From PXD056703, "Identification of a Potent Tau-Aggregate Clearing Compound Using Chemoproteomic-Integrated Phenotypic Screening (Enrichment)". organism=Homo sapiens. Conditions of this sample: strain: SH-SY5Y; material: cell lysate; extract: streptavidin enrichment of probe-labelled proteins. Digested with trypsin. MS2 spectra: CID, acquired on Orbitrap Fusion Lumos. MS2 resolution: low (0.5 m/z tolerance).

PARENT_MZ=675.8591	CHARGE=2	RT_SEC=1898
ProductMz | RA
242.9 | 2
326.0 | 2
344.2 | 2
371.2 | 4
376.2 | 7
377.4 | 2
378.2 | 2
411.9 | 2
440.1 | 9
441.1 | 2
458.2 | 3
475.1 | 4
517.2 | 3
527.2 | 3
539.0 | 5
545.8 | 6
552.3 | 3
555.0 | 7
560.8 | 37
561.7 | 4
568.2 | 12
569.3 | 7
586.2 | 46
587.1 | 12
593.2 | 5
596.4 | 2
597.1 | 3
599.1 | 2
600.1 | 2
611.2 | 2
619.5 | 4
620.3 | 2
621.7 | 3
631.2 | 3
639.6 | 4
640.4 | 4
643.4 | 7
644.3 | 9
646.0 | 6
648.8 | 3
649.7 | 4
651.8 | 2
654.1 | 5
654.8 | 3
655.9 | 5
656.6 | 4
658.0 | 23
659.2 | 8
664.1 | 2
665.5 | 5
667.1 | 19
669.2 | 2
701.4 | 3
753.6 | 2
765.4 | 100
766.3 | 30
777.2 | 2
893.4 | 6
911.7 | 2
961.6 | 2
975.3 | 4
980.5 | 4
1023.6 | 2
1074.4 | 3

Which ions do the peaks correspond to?
371.2 [b3]; 376.2 [y1]; 377.4 [y1 M+1]; 440.1 [b4-H2O]; 458.2 [b4]; 568.2 [b5-H2O]; 586.2 [b5]; 587.1 [b5 M+1]; 667.1 [parent-H2O++]; 765.4 [y4]; 766.3 [y4 M+1]; 893.4 [y5]; 975.3 [b8]; 980.5 [y6]

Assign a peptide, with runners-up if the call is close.
LEQSQPEYK[TMT6plex]
Est. probability: 99%

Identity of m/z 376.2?
Identity of m/z 376.2: y1 - the last residue (K), charge 1+.

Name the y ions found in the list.
y1, y4, y5 and y6.

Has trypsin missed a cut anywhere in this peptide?
No missed sites.

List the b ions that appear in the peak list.
b3, b4, b5 and b8.